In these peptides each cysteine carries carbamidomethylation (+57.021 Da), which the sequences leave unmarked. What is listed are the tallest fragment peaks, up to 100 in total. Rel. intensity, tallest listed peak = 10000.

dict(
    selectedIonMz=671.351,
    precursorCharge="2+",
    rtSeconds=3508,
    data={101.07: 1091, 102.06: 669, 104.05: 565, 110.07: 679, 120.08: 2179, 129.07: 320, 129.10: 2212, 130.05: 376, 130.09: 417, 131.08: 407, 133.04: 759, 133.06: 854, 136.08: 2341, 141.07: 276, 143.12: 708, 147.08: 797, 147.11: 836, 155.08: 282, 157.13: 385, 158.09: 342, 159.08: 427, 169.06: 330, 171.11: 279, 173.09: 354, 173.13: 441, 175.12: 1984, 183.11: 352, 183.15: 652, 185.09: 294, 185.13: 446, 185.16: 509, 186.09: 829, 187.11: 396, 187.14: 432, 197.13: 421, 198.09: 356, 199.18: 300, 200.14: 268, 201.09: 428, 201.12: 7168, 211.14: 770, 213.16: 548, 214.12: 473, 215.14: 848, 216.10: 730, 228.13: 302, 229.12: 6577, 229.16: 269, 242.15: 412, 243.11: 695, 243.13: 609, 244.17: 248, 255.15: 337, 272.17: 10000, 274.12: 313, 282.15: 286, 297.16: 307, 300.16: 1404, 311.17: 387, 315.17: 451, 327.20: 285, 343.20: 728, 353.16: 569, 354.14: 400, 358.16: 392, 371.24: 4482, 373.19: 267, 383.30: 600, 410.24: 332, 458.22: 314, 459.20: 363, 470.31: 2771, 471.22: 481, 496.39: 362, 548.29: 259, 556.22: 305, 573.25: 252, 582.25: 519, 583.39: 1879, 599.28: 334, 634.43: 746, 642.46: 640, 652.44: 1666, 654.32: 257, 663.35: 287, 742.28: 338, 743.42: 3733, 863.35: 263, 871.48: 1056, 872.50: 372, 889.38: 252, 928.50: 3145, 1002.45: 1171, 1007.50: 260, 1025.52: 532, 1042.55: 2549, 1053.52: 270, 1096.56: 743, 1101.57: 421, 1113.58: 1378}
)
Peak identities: y2 272.17; a2 201.12; b2 229.12; y3 371.24; y6 743.42; y8 928.50; y4 470.31; y9 1042.55; y1 175.12; y5 583.39; b3 300.16; y10 1113.58; immonium Q 101.07; y7 871.48; int(AN) 186.09; immonium C(cam) 133.04; y10-NH3 1096.56; int(ANG) 243.11; int(IV) 213.16; y9-NH3 1025.52; b6-NH3 582.25; int(IV-CO) 185.16; b5 471.22; int(LA) 185.13; int(VP) 197.13; int(LA-CO) 157.13; int(GQCI) 459.20; y1-NH3 158.09; b7-NH3 742.28; y2-NH3 255.15; b6 599.28; int(CI) 274.12; b3-H2O 282.15; int(CIV) 373.19
Call: DLANGQCIVVPR
How sure: 99%
Mods: only the fixed ones; Elemental formula: C56H96N18O18S; Matched intensity: 62%; Bond coverage: 10 of 11; Protein match: proline--tRNA ligase (GL50803_0015983, A8BR89); Protein positions: 396-407; Species: Giardia intestinalis

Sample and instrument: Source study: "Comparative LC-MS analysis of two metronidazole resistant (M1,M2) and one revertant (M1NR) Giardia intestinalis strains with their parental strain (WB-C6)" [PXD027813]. The sample comes from Giardia lamblia ATCC 50803. Trophozoites grown to 80% confluence in TYI-S-33, PBS-washed pellets lysed in octyl glucopyranoside/6 M urea, reduced, alkylated, on-filter trypsin digest; label-free 150 min C18 reversed-phase gradient on Q Exactive Plus Orbitrap. Experimental condition: material: trophozoite cells; medium: TYI-S-33; strain: WB-C6; genotype: parental, metronidazole sensitive. The digesting enzyme was trypsin. Data were collected with HCD fragmentation on Q Exactive Plus.